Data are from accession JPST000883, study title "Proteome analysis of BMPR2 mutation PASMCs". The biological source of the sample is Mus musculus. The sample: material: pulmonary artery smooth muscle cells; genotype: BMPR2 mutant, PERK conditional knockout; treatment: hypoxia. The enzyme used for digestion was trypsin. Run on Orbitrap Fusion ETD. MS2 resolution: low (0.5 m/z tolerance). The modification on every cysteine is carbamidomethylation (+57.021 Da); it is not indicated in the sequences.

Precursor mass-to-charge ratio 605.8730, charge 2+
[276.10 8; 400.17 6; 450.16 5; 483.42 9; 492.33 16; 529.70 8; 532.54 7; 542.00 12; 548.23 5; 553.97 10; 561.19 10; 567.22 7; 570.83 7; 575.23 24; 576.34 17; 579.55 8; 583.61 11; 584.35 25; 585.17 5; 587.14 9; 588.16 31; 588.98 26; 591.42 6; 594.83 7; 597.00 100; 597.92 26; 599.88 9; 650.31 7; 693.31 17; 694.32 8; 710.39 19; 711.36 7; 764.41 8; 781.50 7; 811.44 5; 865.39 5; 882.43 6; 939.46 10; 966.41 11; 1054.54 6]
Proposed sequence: KVTTAPGRKPR (0.99)
Precursor error: +0.7 ppm; Precursor neutral mass: 1209.731 Da; Order not shown by the fragments: P6-R8, P10-R11
Peak identities: 400.17 = y3; 483.42 = y9-H2O++ or b5-H2O; 492.33 = y9++; 542.00 = y10++; 597.00 = precursor-H2O++; 693.31 = y6-NH3; 694.32 = y6-NH3 M+1; 710.39 = y6; 711.36 = y6 M+1; 764.41 = y7-NH3; 781.50 = y7; 811.44 = b8; 865.39 = y8-NH3; 882.43 = y8; 939.46 = b9; 966.41 = y9-NH3